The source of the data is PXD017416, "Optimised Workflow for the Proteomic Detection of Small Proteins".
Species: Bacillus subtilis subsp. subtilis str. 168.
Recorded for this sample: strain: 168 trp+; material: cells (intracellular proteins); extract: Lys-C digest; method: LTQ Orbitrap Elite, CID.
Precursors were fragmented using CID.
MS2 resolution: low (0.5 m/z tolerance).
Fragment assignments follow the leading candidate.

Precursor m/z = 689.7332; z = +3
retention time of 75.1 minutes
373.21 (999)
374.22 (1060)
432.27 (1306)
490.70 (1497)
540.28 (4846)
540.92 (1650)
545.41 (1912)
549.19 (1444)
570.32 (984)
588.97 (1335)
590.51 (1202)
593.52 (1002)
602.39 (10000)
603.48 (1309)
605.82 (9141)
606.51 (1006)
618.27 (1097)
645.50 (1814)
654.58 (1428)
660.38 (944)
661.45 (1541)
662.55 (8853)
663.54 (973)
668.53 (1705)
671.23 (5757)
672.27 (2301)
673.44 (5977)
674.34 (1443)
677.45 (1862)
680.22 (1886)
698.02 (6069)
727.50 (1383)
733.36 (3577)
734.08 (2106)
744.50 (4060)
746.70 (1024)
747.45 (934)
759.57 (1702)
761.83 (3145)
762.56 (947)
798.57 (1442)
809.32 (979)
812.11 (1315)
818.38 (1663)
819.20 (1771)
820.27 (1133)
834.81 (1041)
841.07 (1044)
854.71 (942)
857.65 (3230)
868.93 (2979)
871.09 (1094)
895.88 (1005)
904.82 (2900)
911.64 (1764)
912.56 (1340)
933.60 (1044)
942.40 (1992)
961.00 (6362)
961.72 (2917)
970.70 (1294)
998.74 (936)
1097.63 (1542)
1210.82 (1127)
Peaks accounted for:
* 432.27 = y4+
* 545.41 = y5+ +L
* 602.39 = y6+ +G
* 673.44 = y7+ +A
* 744.50 = y8+ +A
* 970.70 = y10+ +LL
* 671.23 = y14++
* 809.32 = y16++ +YL
* 798.57 = b8+
* 911.64 = b9+ +L
* 1097.63 = b11+ +SV
* 1210.82 = b12+ +L
* 605.82 = b12++
* 662.55 = b13++ +L
* 698.02 = b14++ +A
* 733.36 = b15++ +A
* 761.83 = b16++ +G
* 904.82 = b19++ +LDG
* 961.00 = b20++ +I
* 540.28 = b11-H2O++
* 857.65 = y9+ or y17++
* 603.48 = y6+ iso1
* 674.34 = y7+ iso1
Possible sequences:
1) PAANPYLALSVLLAAGLDGIK (confident)
Mods: none
Chemical formula: C96H159N23O27
Calculated mass: 2066.1776 Da
Precursor mass error: +0.1 ppm
Backbone bonds with an ion: 13 of 20
From protein: Glutamine synthetase (glnA, P12425)
Location: 339-359
Cleavage: one end was not made by the enzyme
Residues whose order the peaks leave open: P1-P5, Y6-L7, S10-V11, D18-G19